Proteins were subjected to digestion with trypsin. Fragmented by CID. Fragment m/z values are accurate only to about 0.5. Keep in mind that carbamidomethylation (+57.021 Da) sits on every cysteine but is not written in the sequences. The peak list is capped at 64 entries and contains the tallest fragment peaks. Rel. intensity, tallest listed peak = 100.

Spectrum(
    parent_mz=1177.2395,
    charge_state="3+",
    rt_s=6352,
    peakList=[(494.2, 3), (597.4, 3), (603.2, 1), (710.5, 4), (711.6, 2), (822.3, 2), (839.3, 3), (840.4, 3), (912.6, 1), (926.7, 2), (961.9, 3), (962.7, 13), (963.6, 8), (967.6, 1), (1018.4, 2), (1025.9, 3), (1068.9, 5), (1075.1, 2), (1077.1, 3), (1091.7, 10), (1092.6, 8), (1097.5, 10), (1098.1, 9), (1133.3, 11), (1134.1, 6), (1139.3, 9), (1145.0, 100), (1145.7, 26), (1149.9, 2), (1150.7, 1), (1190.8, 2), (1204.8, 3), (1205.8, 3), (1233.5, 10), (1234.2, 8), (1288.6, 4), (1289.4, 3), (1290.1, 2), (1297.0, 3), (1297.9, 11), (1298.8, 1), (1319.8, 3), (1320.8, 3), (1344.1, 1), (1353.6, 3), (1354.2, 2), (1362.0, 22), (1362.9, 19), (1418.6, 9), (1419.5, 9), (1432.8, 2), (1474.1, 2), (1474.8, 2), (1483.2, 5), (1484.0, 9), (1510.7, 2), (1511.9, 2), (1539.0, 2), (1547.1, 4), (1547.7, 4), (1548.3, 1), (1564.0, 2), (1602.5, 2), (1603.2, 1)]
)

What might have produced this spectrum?
AAS[+79.9663]QQEIEQSIETLNMLMLDLEPASAAAPLHK
Conf.: 90%
Other possibilities: AASQQEIEQS[+79.9663]IETLNMLMLDLEPASAAAPLHK (confidence 5%)
These differ only in where the modification sits.

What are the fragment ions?
y4+ 494.2
b7-H3PO4+ 710.5
b7-H3PO4+ isotope 711.6
y10+ 962.7
y10+ isotope 963.6
y19++ 1018.4
y11+ 1091.7
y11+ isotope 1092.6
y21++ 1133.3
precursor-H3PO4+++ 1145.0
y12+ 1204.8
y12+ isotope 1205.8
y23++ 1233.5
y25++ 1362.0
y26++ 1418.6
b14-H3PO4+ 1510.7
b14-H3PO4+ isotope 1511.9
y28++ 1547.1

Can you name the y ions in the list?
y4, y10, y11, y12, y19, y21, y23, y25, y26 and y28.